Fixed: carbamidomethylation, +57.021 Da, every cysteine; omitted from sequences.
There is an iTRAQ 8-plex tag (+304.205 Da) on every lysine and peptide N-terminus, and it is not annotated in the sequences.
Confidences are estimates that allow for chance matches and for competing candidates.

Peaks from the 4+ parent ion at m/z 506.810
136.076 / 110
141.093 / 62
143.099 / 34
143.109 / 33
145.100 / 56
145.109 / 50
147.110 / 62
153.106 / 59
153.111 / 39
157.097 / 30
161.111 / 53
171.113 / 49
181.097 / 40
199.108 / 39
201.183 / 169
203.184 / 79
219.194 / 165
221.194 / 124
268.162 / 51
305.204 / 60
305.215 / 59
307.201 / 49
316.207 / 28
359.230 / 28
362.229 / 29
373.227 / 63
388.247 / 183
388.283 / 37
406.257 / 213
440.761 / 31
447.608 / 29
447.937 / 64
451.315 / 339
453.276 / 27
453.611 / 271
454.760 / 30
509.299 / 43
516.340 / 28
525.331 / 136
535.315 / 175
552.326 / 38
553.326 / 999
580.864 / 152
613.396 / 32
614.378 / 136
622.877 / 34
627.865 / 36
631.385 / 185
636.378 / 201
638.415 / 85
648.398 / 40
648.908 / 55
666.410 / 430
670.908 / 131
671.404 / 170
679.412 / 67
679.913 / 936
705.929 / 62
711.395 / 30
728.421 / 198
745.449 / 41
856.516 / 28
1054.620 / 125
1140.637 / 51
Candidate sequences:
1) TFLPTKNYK (confidence 99%)
Elemental formula: C74[13C]21H154N21[15N]3O23; Theoretical neutral mass: 2023.2234 Da; Backbone bonds with an ion: 8 of 8; Neutral mass: 2023.211 Da; Stretches of unproven order: none
Fragment annotation:
b(2)	553.326
y(6)²⁺	679.913
b(3)	666.410
y(1)	451.315
y(6)³⁺	453.611
b(1)	406.257
y(3)	728.421
y(5)²⁺	631.385
b(2)-H2O	535.315
y(6)-NH3²⁺	671.404
y(4)²⁺	580.864
a(2)	525.331
y(2)	614.378
y(6)-H2O²⁺	670.908
Y immonium	136.076
a(3)	638.415
b(7)²⁺	705.929
intact tag	305.215
b(6)²⁺	648.908
internal PT-CO	171.113
b(4)-H2O	745.449
b(3)-H2O	648.398
internal PT-H2O	181.097
internal PT	199.108
y(5)-NH3²⁺	622.877
y(3)-NH3	711.395

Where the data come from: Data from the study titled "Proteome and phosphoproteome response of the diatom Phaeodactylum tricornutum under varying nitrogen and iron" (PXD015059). Source species: Phaeodactylum tricornutum. The sample: material: cells; fraction: fraction 1. Data acquired on LTQ Orbitrap Velos.